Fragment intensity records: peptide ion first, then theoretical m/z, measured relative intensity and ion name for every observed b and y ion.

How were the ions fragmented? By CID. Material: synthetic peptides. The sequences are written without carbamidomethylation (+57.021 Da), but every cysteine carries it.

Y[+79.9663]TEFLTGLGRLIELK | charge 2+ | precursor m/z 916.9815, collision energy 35
    m=260.1969 i=6 y2
    m=345.0846 i=34 b2
    m=389.2395 i=28 y3
    m=474.1272 i=13 b3
    m=499.8215 i=3 y9²⁺
    m=502.3235 i=24 y4
    m=550.3453 i=4 y10²⁺
    m=606.8873 i=16 y11²⁺
    m=609.7814 i=4 b10²⁺
    m=615.4076 i=17 y5
    m=621.1956 i=15 b4
    m=666.3234 i=2 b11²⁺
    m=680.4216 i=84 y12²⁺
    m=722.8654 i=8 b12²⁺
    m=734.2797 i=16 b5
    m=744.9429 i=51 y13²⁺
    m=771.5087 i=15 y6
    m=787.3867 i=14 b13²⁺
    m=795.4667 i=18 y14²⁺
    m=828.5302 i=97 y7
    m=835.3274 i=22 b6
    m=843.9288 i=7 b14²⁺
    m=892.3488 i=4 b7
    m=941.6143 i=14 y8
    m=998.6357 i=81 y9
    m=1005.4329 i=11 b8
    m=1062.4543 i=1 b9
    m=1099.6833 i=100 y10
    m=1212.7675 i=35 y11
    m=1218.5554 i=22 b10
    m=1331.6395 i=31 b11
    m=1359.8358 i=9 y12
    m=1444.7236 i=61 b12
    m=1573.7662 i=72 b13
    m=1686.8502 i=36 b14

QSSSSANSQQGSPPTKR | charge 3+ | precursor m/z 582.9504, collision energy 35
    m=299.6872 i=12 y5²⁺
    m=343.2032 i=8 y6²⁺
    m=371.7140 i=8 y7²⁺
    m=435.7432 i=12 y8²⁺
    m=499.7725 i=16 y9²⁺
    m=501.3144 i=8 y4
    m=543.2885 i=28 y10²⁺
    m=548.2311 i=4 b6
    m=598.3671 i=16 y5
    m=600.3100 i=60 y11²⁺
    m=635.8286 i=100 y12²⁺
    m=679.3445 i=48 y13²⁺
    m=722.8606 i=20 y14²⁺
    m=742.4206 i=8 y7
    m=766.3766 i=56 y15²⁺
    m=809.8926 i=8 y16²⁺

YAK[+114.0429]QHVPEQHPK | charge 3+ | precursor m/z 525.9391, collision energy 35
    m=235.1077 i=4 b2
    m=244.1656 i=4 y2
    m=368.1928 i=32 y6²⁺
    m=371.6852 i=25 b5²⁺
    m=417.7271 i=7 y7²⁺
    m=421.2194 i=100 b6²⁺
    m=477.2456 i=3 b3
    m=486.2565 i=1 y8²⁺
    m=509.2831 i=4 y4
    m=550.2858 i=1 y9²⁺
    m=605.3042 i=1 b4
    m=638.3256 i=2 y5
    m=666.8258 i=10 b10²⁺
    m=671.3547 i=11 y10²⁺
    m=706.8733 i=5 y11²⁺
    m=735.3784 i=90 y6
    m=742.3631 i=14 b5
    m=834.4468 i=1 y7
    m=841.4315 i=11 b6

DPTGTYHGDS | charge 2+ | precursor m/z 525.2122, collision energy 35
    m=213.0870 i=25 b2
    m=314.1347 i=45 b3
    m=340.1377 i=5 y6²⁺
    m=371.1561 i=10 b4
    m=415.1572 i=10 y4
    m=419.1723 i=85 y8²⁺
    m=467.6987 i=65 y9²⁺
    m=472.2038 i=70 b5
    m=578.2205 i=35 y5
    m=679.2682 i=30 y6
    m=736.2897 i=100 y7
    m=772.3260 i=20 b7
    m=837.3373 i=50 y8
    m=944.3745 i=10 b9

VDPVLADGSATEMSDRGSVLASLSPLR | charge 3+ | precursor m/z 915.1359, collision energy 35
    m=312.1554 i=4 b3
    m=385.2558 i=11 y3
    m=411.2238 i=7 b4
    m=428.7662 i=7 y8²⁺
    m=472.2878 i=19 y4
    m=524.3079 i=11 b5
    m=550.3271 i=7 y11²⁺
    m=585.3719 i=11 y5
    m=595.3450 i=15 b6
    m=628.3777 i=15 y12²⁺
    m=672.4039 i=19 y6
    m=710.3719 i=7 b7
    m=729.4072 i=22 y14²⁺
    m=743.4410 i=22 y7
    m=767.3934 i=11 b8
    m=794.9274 i=15 y15²⁺
    m=822.8803 i=19 b16²⁺
    m=851.3911 i=30 b17²⁺
    m=854.4254 i=7 b9
    m=856.5251 i=26 y8
    m=859.4487 i=26 y16²⁺
    m=894.9070 i=48 b18²⁺
    m=925.4625 i=4 b10
    m=944.4413 i=11 b19²⁺
    m=945.4911 i=19 y18²⁺
    m=955.5935 i=7 y9
    m=989.0071 i=15 y19²⁺
    m=1000.9833 i=22 b20²⁺
    m=1017.5179 i=44 y20²⁺
    m=1026.5103 i=7 b11
    m=1036.5018 i=19 b21²⁺
    m=1042.6255 i=11 y10
    m=1075.0314 i=41 y21²⁺
    m=1080.0178 i=22 b22²⁺
    m=1099.6470 i=19 y11
    m=1110.5499 i=100 y22²⁺
    m=1136.5599 i=26 b23²⁺
    m=1155.5529 i=7 b12
    m=1167.0919 i=74 y23²⁺
    m=1180.0759 i=11 b24²⁺
    m=1216.6261 i=37 y24²⁺
    m=1228.6023 i=4 b25²⁺
    m=1265.1525 i=26 y25²⁺
    m=1285.1443 i=11 b26²⁺
    m=1286.5933 i=15 b13

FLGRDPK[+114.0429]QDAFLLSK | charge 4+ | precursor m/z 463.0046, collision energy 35
    m=147.1128 i=2 y1
    m=230.6601 i=6 y4²⁺
    m=234.1448 i=20 y2
    m=261.1598 i=18 b2
    m=295.1583 i=6 b5²⁺
    m=304.1943 i=14 y5²⁺
    m=339.7129 i=3 y6²⁺
    m=343.6847 i=1 b6²⁺
    m=347.2289 i=36 y3
    m=352.8577 i=2 b8³⁺
    m=391.2000 i=7 b9³⁺
    m=397.2263 i=1 y7²⁺
    m=414.8790 i=41 b10³⁺
    m=474.2823 i=2 b4
    m=501.5965 i=20 b12³⁺
    m=511.2791 i=1 y12³⁺
    m=528.7829 i=5 b8²⁺
    m=530.2863 i=100 y13³⁺
    m=539.2912 i=3 b13³⁺
    m=568.3019 i=17 b14³⁺
    m=582.3246 i=1 y9²⁺
    m=586.2964 i=12 b9²⁺
    m=589.3093 i=6 b5
    m=607.3813 i=35 y5
    m=621.8149 i=19 b10²⁺
    m=630.8510 i=8 y10²⁺
    m=678.4185 i=7 y6
    m=686.3621 i=3 b6
    m=695.3491 i=14 b11²⁺
    m=751.8912 i=5 b12²⁺
    m=793.4454 i=2 y7
    m=794.9257 i=1 y13²⁺

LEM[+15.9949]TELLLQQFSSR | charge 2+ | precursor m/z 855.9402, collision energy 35
    m=262.1510 i=9 y2
    m=349.1830 i=25 y3
    m=390.1693 i=7 b3
    m=489.7720 i=2 y8²⁺
    m=491.2170 i=5 b4
    m=496.2514 i=39 y4
    m=620.2596 i=18 b5
    m=624.3100 i=59 y5
    m=733.3437 i=34 b6
    m=734.8768 i=18 y12²⁺
    m=752.3686 i=100 y6
    m=799.3981 i=5 y13²⁺
    m=846.4277 i=100 b7
    m=865.4526 i=80 y7
    m=959.5118 i=59 b8
    m=978.5367 i=55 y8
    m=1087.5704 i=32 b9
    m=1091.6207 i=43 y9
    m=1215.6289 i=25 b10
    m=1220.6633 i=9 y10
    m=1321.7111 i=11 y11
    m=1362.6974 i=30 b11
    m=1449.7294 i=20 b12
    m=1536.7615 i=7 b13

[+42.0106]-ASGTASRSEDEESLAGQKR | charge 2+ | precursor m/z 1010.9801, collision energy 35
    m=303.2139 i=2 y2
    m=359.1561 i=5 b4
    m=430.1932 i=6 b5
    m=431.2725 i=4 y3
    m=488.2939 i=14 y4
    m=517.2253 i=4 b6
    m=559.3311 i=14 y5
    m=631.7602 i=3 b12²⁺
    m=672.4152 i=13 y6
    m=673.3264 i=32 b7
    m=674.8206 i=15 y12²⁺
    m=675.2762 i=2 b13²⁺
    m=731.8182 i=2 b14²⁺
    m=752.8712 i=8 y13²⁺
    m=759.4471 i=96 y7
    m=760.3584 i=49 b8
    m=795.8475 i=1 b16²⁺
    m=796.3871 i=10 y14²⁺
    m=831.9057 i=8 y15²⁺
    m=859.8768 i=3 b17²⁺
    m=882.4296 i=9 y16²⁺
    m=888.4897 i=64 y8
    m=889.4010 i=90 b9
    m=910.9403 i=9 y17²⁺
    m=923.9243 i=10 b18²⁺
    m=954.4563 i=12 y18²⁺
    m=1004.4279 i=76 b10
    m=1017.5323 i=100 y9
    m=1132.5593 i=43 y10
    m=1133.4706 i=65 b11
    m=1261.6019 i=8 y11
    m=1262.5132 i=56 b12
    m=1348.6339 i=35 y12
    m=1349.5452 i=34 b13
    m=1462.6293 i=6 b14
    m=1533.6664 i=16 b15
    m=1590.6877 i=10 b16
    m=1591.7671 i=5 y14
    m=1718.7463 i=9 b17
    m=1846.8413 i=69 b18

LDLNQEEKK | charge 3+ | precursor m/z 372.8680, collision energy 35
    m=138.1075 i=2 y2²⁺
    m=147.1128 i=2 y1
    m=202.6288 i=1 y3²⁺
    m=229.1183 i=13 b2
    m=275.2078 i=3 y2
    m=342.2024 i=1 b3
    m=388.2009 i=5 y6²⁺
    m=404.2504 i=1 y3
    m=444.7429 i=91 y7²⁺
    m=485.7456 i=1 b8²⁺
    m=502.2564 i=100 y8²⁺

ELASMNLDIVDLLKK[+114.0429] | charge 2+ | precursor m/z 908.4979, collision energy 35
    m=261.1557 i=11 y1
    m=314.1711 i=10 b3
    m=389.2507 i=55 y2
    m=401.2031 i=13 b4
    m=471.8028 i=10 y7²⁺
    m=502.3347 i=61 y3
    m=532.2435 i=17 b5
    m=615.4188 i=71 y4
    m=642.8797 i=12 y10²⁺
    m=646.2865 i=16 b6
    m=708.4000 i=21 y11²⁺
    m=730.4457 i=100 y5
    m=751.9160 i=44 y12²⁺
    m=759.3705 i=17 b7
    m=778.4236 i=9 b14²⁺
    m=787.4346 i=27 y13²⁺
    m=829.5142 i=85 y6
    m=843.9766 i=47 y14²⁺
    m=874.3975 i=32 b8
    m=942.5983 i=32 y7
    m=987.4816 i=16 b9
    m=1057.6252 i=79 y8
    m=1086.5499 i=6 b10
    m=1170.7092 i=20 y9
    m=1201.5769 i=28 b11
    m=1284.7522 i=37 y10
    m=1314.6610 i=4 b12
    m=1415.7926 i=18 y11
    m=1427.7450 i=32 b13
    m=1502.8247 i=30 y12
    m=1555.8400 i=8 b14
    m=1573.8618 i=16 y13

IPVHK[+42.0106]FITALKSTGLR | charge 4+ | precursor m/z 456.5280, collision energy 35
    m=345.2245 i=1 y3
    m=382.7263 i=2 b6²⁺
    m=387.7452 i=1 y7²⁺
    m=423.2638 i=3 y8²⁺
    m=439.2683 i=5 b7²⁺
    m=446.2722 i=1 y4
    m=447.2714 i=11 b4
    m=473.7876 i=11 y9²⁺
    m=505.2998 i=3 y13³⁺
    m=525.3107 i=1 b9²⁺
    m=530.3297 i=4 y10²⁺
    m=533.3042 i=3 y5
    m=538.3226 i=14 y14³⁺
    m=570.6735 i=100 y15³⁺
    m=581.8528 i=1 b10²⁺
    m=603.8639 i=2 y11²⁺
    m=688.9166 i=2 y12²⁺
    m=757.4461 i=1 y13²⁺
    m=764.4454 i=2 b6

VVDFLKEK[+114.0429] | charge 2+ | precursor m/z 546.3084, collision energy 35
    m=199.1441 i=28 b2
    m=261.1557 i=30 y1
    m=314.1711 i=27 b3
    m=316.1923 i=2 y4²⁺
    m=351.7129 i=3 b6²⁺
    m=390.1983 i=15 y2
    m=416.2342 i=6 b7²⁺
    m=447.2400 i=24 y6²⁺
    m=461.2395 i=25 b4
    m=496.7742 i=22 y7²⁺
    m=518.2933 i=88 y3
    m=574.3235 i=25 b5
    m=631.3774 i=55 y4
    m=702.4185 i=19 b6
    m=778.4457 i=37 y5
    m=831.4611 i=20 b7
    m=893.4727 i=100 y6
    m=992.5411 i=3 y7

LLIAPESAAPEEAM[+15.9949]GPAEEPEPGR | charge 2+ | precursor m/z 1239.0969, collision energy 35
    m=411.2966 i=1 b4
    m=555.2885 i=12 y5
    m=637.3920 i=3 b6
    m=684.3311 i=6 y6
    m=724.4240 i=2 b7
    m=795.4611 i=6 b8
    m=806.3514 i=2 y15²⁺
    m=813.3737 i=4 y7
    m=866.4982 i=18 b9
    m=920.9045 i=2 y18²⁺
    m=963.5510 i=1 b10
    m=981.4636 i=9 y9
    m=1033.9521 i=42 y20²⁺
    m=1038.4851 i=17 y10
    m=1069.4708 i=28 y21²⁺
    m=1092.5935 i=3 b11
    m=1126.0128 i=2 y22²⁺
    m=1185.5205 i=14 y11
    m=1221.6361 i=21 b12
    m=1256.5576 i=7 y12
    m=1292.6732 i=3 b13
    m=1385.6002 i=6 y13
    m=1439.7086 i=6 b14
    m=1496.7301 i=4 b15
    m=1514.6428 i=2 y14
    m=1593.7828 i=3 b16
    m=1611.6956 i=100 y15
    m=1664.8199 i=2 b17
    m=1682.7327 i=25 y16
    m=1753.7698 i=4 y17
    m=1793.8625 i=8 b18
    m=1840.8018 i=6 y18
    m=1922.9052 i=12 b19

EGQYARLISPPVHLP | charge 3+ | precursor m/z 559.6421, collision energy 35
    m=229.1547 i=1 y2
    m=281.6710 i=2 y5²⁺
    m=315.1299 i=2 b3
    m=330.1974 i=38 y6²⁺
    m=366.2136 i=1 y3
    m=373.7134 i=48 y7²⁺
    m=409.7114 i=6 b7²⁺
    m=430.2554 i=3 y8²⁺
    m=465.2820 i=2 y4
    m=466.2534 i=28 b8²⁺
    m=478.1932 i=3 b4
    m=486.7975 i=4 y9²⁺
    m=509.7694 i=24 b9²⁺
    m=549.2303 i=4 b5
    m=564.8480 i=2 y10²⁺
    m=600.3666 i=16 y11²⁺
    m=659.3875 i=51 y6
    m=681.8983 i=14 y12²⁺
    m=705.3315 i=1 b6
    m=724.8859 i=5 b13²⁺
    m=745.9276 i=3 y13²⁺
    m=746.4196 i=100 y7
    m=774.4383 i=2 y14²⁺
    m=781.4279 i=28 b14²⁺
    m=818.4155 i=6 b7
    m=859.5036 i=4 y8
    m=931.4996 i=7 b8
    m=1018.5316 i=5 b9